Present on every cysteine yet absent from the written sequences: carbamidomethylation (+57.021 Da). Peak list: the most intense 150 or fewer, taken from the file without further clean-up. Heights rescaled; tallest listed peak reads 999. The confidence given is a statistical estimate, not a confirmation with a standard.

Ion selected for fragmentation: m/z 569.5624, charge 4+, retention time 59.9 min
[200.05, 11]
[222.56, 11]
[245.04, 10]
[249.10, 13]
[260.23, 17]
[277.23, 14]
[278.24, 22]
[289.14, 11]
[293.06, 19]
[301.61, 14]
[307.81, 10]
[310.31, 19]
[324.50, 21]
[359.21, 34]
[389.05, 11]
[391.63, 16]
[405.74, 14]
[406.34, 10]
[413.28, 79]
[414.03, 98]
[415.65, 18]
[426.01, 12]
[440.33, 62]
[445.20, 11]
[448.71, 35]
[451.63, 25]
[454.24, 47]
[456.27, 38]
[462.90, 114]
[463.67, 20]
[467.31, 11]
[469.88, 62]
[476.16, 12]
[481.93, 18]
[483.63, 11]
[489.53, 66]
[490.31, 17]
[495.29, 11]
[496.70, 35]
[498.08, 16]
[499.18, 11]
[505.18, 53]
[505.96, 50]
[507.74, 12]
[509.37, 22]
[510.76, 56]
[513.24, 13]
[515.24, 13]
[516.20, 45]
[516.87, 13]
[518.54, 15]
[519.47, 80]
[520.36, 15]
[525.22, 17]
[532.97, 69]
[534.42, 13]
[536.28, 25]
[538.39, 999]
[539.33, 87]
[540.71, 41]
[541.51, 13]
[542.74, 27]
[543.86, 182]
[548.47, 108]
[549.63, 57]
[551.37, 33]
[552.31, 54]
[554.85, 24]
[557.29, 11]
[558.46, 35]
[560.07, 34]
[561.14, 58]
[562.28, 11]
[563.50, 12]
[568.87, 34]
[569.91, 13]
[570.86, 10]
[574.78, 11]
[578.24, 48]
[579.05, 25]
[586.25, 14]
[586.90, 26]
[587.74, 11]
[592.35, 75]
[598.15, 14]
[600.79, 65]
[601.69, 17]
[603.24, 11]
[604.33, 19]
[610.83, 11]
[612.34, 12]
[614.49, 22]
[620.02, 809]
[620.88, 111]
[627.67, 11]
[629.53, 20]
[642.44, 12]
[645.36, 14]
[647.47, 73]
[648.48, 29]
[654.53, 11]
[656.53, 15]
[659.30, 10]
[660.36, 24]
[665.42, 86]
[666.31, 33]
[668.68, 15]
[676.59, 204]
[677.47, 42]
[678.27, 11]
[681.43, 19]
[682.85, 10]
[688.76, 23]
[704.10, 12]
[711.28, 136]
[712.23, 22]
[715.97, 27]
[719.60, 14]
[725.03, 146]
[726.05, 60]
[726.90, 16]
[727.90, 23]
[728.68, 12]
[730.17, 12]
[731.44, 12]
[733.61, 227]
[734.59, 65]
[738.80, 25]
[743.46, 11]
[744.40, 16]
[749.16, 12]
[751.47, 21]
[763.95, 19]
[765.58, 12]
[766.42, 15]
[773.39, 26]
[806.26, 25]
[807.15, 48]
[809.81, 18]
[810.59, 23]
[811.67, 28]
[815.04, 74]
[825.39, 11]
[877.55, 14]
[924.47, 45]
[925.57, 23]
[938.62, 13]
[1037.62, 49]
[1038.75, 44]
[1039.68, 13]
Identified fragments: 538.39 (y8++) | 620.02 (y9++) | 414.03 (y9+++) | 676.59 (y10++) | 733.61 (y11++) | 815.04 (y12++) | 543.86 (y12+++) | 647.47 (b6) | 810.59 (b7) | 924.47 (b8) | 462.90 (b8++) | 1037.62 (b9) | 519.47 (b9++) | 648.48 (b6 isotope) | 925.57 (b8 isotope)
Sequences that fit:
  VPHSLIYNIYPYLEEIRR | secure
Molecular formula: C107H163N27O28; Monoisotopic mass: 2274.2161 Da; Precursor error: +1.9 ppm; Cleavages seen: 5 of 17

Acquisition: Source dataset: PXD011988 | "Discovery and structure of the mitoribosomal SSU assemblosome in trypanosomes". The biological material was derived from Trypanosoma brucei brucei TREU927. Conditions of this sample: strain: TREU927; material: affinity-purified mitoribosomal small subunit assembly intermediate. Enzymatic digestion was performed using trypsin. MS instrument: LTQ Orbitrap Elite. Expect fragment mass errors of up to 0.5 m/z.